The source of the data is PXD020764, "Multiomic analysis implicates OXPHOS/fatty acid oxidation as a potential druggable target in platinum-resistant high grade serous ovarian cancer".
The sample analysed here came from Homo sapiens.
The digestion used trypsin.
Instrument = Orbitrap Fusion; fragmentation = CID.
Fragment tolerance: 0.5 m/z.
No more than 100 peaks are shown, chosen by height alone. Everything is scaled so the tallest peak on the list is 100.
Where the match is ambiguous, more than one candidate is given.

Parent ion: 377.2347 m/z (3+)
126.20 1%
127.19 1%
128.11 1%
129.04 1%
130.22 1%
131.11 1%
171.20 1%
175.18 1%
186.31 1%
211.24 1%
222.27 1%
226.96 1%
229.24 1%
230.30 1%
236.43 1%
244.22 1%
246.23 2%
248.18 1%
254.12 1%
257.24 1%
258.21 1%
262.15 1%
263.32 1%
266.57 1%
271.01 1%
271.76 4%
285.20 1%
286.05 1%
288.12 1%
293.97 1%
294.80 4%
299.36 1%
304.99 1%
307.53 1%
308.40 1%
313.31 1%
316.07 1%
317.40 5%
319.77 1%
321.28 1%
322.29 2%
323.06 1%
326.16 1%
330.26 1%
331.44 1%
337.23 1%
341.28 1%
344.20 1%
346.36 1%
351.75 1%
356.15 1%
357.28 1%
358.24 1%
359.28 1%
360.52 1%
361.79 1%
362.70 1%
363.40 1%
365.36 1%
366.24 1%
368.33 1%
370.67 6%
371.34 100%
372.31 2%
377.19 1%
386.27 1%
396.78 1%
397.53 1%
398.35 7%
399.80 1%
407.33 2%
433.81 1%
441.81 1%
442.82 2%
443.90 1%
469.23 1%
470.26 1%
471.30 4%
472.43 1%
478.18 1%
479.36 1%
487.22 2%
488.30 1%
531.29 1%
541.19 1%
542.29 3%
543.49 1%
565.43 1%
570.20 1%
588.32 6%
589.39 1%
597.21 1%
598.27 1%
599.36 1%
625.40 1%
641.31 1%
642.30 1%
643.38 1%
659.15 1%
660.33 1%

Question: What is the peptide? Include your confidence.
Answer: [TMT6plex]-QLATK[Acetyl]AAR, 0.99

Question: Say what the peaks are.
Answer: y(5)^2 at 294.80, prec-18^3 at 371.34, b(5)-18^2 at 398.35, b(6)^2 at 442.82, b(2) at 471.30, b(2) M+1 at 472.43, y(4) at 487.22, y(4) M+1 at 488.30, b(3) at 542.29, b(3) M+1 at 543.49, y(5) at 588.32, y(5) M+1 at 589.39

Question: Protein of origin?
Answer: Histone H3.3 (H3-3A, P84243), residues 20 to 27 (not unique: other genes encoding it, 4).